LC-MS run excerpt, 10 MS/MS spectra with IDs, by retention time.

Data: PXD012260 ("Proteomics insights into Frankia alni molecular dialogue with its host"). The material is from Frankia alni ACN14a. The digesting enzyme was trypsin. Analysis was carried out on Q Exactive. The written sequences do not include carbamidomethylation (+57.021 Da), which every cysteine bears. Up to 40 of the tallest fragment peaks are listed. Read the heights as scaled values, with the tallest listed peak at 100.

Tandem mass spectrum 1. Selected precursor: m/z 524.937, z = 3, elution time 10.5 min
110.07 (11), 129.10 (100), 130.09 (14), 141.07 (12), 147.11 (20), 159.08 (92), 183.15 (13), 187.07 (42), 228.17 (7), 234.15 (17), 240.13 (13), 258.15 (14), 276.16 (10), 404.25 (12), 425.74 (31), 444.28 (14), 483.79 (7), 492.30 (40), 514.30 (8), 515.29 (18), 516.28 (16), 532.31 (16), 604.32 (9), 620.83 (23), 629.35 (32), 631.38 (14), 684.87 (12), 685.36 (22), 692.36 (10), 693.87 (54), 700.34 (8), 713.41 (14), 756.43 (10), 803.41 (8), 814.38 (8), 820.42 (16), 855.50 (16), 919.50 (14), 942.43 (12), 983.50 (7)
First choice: DAELRDNQVQKEK
How sure: firm, 99%
Other possibilities: -
Modified residues: none
Observed mass: 1571.789 Da
Marked peaks: 129.10 y(1)-H2O; 130.09 y(1)-NH3; 147.11 y(1); 159.08 a(2); 187.07 b(2); 258.15 y(2)-H2O; 276.16 y(2); 404.25 y(3); 514.30 y(4)-H2O; 515.29 y(4)-NH3; 532.31 y(4); 620.83 y(10)-NH3^2+; 629.35 y(10)^2+; 631.38 y(5); 684.87 y(11)-H2O^2+; 685.36 y(11)-NH3^2+; 693.87 y(11)^2+; 700.34 b(6); 814.38 b(7); 942.43 b(8)
Probable co-eluting peptide: KVQTM(ox)PLSK, charge 2, m/z 524.30; its peaks: 228.17 b(2); 234.15 y(2); 444.28 y(4); 604.32 b(5); 692.36 y(6); 820.42 y(7); 919.50 y(8)

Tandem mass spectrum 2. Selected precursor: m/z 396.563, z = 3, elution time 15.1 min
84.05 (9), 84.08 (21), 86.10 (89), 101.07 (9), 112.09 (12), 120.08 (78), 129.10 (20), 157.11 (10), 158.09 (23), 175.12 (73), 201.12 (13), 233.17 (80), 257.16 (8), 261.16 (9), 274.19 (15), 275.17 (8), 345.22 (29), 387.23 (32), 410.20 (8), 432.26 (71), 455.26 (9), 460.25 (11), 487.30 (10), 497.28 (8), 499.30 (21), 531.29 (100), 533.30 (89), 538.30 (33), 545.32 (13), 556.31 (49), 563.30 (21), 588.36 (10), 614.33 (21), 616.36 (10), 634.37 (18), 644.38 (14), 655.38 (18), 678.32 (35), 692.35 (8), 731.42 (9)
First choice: KPGATTVTSAVR
How sure: firm, 99%
Other possibilities: -
Modified residues: none
Observed mass: 1186.667 Da
Marked peaks: 84.08 immonium K-NH3; 112.09 immonium R-NH3; 157.11 y(1)-H2O; 158.09 y(1)-NH3; 175.12 y(1); 257.16 y(2)-NH3; 274.19 y(2); 345.22 y(3); 432.26 y(4); 455.26 b(5); 533.30 y(5); 538.30 b(6)-H2O; 556.31 b(6); 655.38 b(7)
Probable co-eluting peptide: FIAGQGAK, charge 2, m/z 396.22; its peaks: 261.16 b(2); 275.17 y(3); 460.25 y(5); 531.29 y(6); 644.38 y(7)

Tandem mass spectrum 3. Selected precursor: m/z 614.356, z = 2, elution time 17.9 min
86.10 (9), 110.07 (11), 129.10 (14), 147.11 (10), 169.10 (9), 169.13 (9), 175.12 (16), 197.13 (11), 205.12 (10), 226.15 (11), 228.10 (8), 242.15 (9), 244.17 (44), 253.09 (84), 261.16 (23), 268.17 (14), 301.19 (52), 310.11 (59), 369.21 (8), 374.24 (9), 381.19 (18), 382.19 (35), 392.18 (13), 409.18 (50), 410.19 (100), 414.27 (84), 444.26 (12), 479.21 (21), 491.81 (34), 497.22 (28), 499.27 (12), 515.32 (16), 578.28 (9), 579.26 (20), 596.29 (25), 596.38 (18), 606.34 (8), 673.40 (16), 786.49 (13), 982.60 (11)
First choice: SSAPVLTKPATR
How sure: good, 90%
Other possibilities: -
Modified residues: none
Observed mass: 1226.697 Da
Marked peaks: 86.10 immonium L/I; 175.12 y(1); 228.10 b(3)-H2O; 444.26 y(4); 491.81 y(9)^2+; 673.40 y(6); 786.49 y(7); 982.60 y(9)

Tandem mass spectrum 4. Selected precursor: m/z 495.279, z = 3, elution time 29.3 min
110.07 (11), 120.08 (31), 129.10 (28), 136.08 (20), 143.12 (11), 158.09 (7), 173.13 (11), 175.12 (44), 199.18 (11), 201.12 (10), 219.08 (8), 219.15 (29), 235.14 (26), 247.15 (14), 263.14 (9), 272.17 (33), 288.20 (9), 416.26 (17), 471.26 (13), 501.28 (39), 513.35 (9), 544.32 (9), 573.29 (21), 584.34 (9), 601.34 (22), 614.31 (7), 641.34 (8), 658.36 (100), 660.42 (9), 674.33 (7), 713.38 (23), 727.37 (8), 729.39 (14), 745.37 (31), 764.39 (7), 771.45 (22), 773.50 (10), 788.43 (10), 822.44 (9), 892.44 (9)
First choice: VKQDIEIGGQQLR
How sure: firm, 99%
Other possibilities: -
Modified residues: none
Observed mass: 1482.815 Da
Marked peaks: 158.09 y(1)-NH3; 175.12 y(1); 288.20 y(2); 416.26 y(3); 471.26 b(4); 544.32 y(4); 584.34 b(5); 601.34 y(5); 641.34 y(6)-NH3; 658.36 y(6); 713.38 b(6); 771.45 y(7)

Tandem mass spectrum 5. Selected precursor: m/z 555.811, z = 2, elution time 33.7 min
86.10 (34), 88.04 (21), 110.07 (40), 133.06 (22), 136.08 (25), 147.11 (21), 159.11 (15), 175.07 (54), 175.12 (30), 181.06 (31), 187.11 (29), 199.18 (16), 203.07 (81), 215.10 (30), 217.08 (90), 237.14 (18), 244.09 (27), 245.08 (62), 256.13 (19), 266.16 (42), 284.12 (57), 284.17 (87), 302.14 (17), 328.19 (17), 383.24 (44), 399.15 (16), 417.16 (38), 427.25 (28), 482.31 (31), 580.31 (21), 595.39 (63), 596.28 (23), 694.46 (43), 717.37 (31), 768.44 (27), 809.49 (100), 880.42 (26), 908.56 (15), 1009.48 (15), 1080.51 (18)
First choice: DSVDVLVVHK
How sure: firm, 99%
Other possibilities: -
Modified residues: none
Observed mass: 1109.607 Da
Marked peaks: 86.10 immonium L/I; 88.04 a(1); 110.07 immonium H; 147.11 y(1); 159.11 int(SV-CO); 175.07 a(2); 187.11 int(SV); 203.07 b(2); 215.10 int(VD); 237.14 int(VH); 266.16 y(2)-H2O; 284.12 b(3)-H2O; 284.17 y(2); 302.14 b(3); 328.19 int(DVL); 383.24 y(3); 399.15 b(4)-H2O; 417.16 b(4); 427.25 int(VDVL); 482.31 y(4); 595.39 y(5); 694.46 y(6); 809.49 y(7); 908.56 y(8)

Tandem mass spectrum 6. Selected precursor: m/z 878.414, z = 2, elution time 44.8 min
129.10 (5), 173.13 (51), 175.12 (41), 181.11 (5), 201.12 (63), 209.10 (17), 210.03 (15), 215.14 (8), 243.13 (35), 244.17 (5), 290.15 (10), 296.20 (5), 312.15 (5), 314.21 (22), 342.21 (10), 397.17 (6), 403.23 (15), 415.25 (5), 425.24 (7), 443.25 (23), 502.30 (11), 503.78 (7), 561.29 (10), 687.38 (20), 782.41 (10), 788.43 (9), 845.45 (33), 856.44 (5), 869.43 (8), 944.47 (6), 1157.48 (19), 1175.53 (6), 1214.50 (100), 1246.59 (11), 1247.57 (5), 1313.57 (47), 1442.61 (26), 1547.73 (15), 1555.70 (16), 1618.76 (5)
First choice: HAGMIACCVAAGWPVR
How sure: good, 90%
Other possibilities: -
Modified residues: only the fixed ones
Observed mass: 1754.813 Da
Marked peaks: 175.12 y(1); 181.11 a(2); 209.10 b(2); 397.17 b(4); 1175.53 y(10); 1246.59 y(11); 1547.73 y(14); 1618.76 y(15)

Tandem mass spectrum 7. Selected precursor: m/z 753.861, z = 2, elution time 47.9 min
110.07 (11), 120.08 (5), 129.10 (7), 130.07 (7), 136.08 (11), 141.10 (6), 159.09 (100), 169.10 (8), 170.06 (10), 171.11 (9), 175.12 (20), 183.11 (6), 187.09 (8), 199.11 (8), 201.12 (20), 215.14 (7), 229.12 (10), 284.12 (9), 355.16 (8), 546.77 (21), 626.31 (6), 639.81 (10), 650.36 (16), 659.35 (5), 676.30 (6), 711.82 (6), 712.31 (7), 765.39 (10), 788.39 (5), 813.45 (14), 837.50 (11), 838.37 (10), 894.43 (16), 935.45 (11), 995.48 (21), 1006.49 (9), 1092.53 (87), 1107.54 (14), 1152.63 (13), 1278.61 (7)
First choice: EVWPTEDYQLAR
How sure: firm, 99%
Other possibilities: -
Modified residues: none
Observed mass: 1505.707 Da
Marked peaks: 136.08 immonium Y; 159.09 immonium W; 171.11 int(PT-CO); 175.12 y(1); 199.11 int(PT); 201.12 a(2); 229.12 b(2); 546.77 y(9)^2+; 639.81 y(10)^2+; 650.36 y(5); 765.39 y(6); 894.43 y(7); 995.48 y(8); 1092.53 y(9); 1278.61 y(10)

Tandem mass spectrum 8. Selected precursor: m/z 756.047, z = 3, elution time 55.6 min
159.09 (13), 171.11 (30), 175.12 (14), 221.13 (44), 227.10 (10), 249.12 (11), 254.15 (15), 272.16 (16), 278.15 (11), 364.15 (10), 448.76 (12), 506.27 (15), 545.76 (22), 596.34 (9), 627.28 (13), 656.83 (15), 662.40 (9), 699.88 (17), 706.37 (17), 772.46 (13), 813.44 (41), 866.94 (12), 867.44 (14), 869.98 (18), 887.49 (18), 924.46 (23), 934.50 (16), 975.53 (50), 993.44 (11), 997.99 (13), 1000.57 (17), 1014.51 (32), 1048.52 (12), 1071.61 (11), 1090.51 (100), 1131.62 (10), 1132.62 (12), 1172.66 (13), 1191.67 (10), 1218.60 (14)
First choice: GITFDSGGLSLKPPTAMEWMK
How sure: good, 90%
Other possibilities: -
Modified residues: none
Observed mass: 2265.119 Da
Marked peaks: 159.09 immonium W; 171.11 b(2); 254.15 b(3)-H2O; 272.16 b(3); 278.15 y(2); 364.15 int(TFD); 545.76 y(9)^2+; 627.28 int(PPTAME); 866.94 y(16)^2+; 867.44 y(16)^2+ M+1; 924.46 y(17)^2+; 997.99 y(18)^2+; 1090.51 y(9); 1218.60 y(10)
Probable co-eluting peptide: LPETALDGAAELLAK, charge 2, m/z 756.42; its peaks: 772.46 y(8); 887.49 y(9); 1000.57 y(10); 1071.61 y(11); 1172.66 y(12)

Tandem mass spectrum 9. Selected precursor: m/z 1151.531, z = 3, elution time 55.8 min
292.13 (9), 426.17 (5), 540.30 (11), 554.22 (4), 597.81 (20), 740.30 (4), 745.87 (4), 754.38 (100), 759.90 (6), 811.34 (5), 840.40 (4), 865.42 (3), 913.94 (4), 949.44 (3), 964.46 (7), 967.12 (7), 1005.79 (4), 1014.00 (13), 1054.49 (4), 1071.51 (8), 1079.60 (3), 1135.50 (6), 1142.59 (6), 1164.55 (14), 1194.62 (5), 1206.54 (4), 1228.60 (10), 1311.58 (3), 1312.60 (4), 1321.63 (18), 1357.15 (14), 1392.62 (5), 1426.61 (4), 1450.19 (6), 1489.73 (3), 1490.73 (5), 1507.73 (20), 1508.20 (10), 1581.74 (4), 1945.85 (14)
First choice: GAYFDWAGEKWDVTFGDPTDDRASSYQVLR
How sure: good, 90%
Other possibilities: -
Modified residues: none
Observed mass: 3451.571 Da
Marked peaks: 292.13 b(3); 426.17 int(YFD); 540.30 y(9)^2+; 554.22 b(5); 597.81 y(10)^2+; 740.30 b(6); 745.87 y(13)-NH3^2+; 754.38 y(13)^2+; 811.34 b(7); 840.40 y(15)^2+; 913.94 y(16)^2+; 964.46 y(17)^2+; 1014.00 y(18)^2+; 1054.49 y(27)^3+; 1071.51 y(19)^2+; 1079.60 y(9); 1164.55 y(20)^2+; 1194.62 y(10); 1228.60 y(21)^2+; 1311.58 b(11); 1321.63 y(23)^2+; 1357.15 y(24)^2+; 1426.61 b(12); 1450.19 y(25)^2+; 1489.73 y(13)-H2O; 1490.73 y(13)-NH3; 1945.85 b(17)

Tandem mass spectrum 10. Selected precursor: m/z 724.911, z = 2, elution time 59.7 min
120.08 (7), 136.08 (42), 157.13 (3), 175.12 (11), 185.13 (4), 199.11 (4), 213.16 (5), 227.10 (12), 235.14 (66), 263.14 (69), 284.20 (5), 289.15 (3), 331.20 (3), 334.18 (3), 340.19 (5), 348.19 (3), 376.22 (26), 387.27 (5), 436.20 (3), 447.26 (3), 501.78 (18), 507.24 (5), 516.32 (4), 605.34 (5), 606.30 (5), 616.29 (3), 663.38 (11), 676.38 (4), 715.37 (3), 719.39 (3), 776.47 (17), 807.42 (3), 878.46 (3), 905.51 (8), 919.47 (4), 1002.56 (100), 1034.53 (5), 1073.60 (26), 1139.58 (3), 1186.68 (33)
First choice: YVLAPEIFEVLR
How sure: firm, 99%
Other possibilities: -
Modified residues: none
Observed mass: 1447.807 Da
Marked peaks: 120.08 immonium F; 136.08 immonium Y; 157.13 int(LA-CO); 175.12 y(1); 185.13 int(LA); 199.11 int(PE-CO); 213.16 int(VL); 227.10 int(PE); 235.14 a(2); 263.14 b(2); 284.20 int(VLA); 340.19 int(PEI); 376.22 b(3); 387.27 y(3); 447.26 b(4); 501.78 y(8)^2+; 516.32 y(4); 616.29 int(PEIFE); 663.38 y(5); 715.37 int(PEIFEV); 776.47 y(6); 905.51 y(7); 1002.56 y(8); 1073.60 y(9); 1186.68 y(10)
Probable co-eluting peptide: KEDAGPAALDAVLAELVATCR, charge 3, m/z 724.05; its peaks: 436.20 y(3); 507.24 y(4); 606.30 y(5); 719.39 y(6); 919.47 y(8)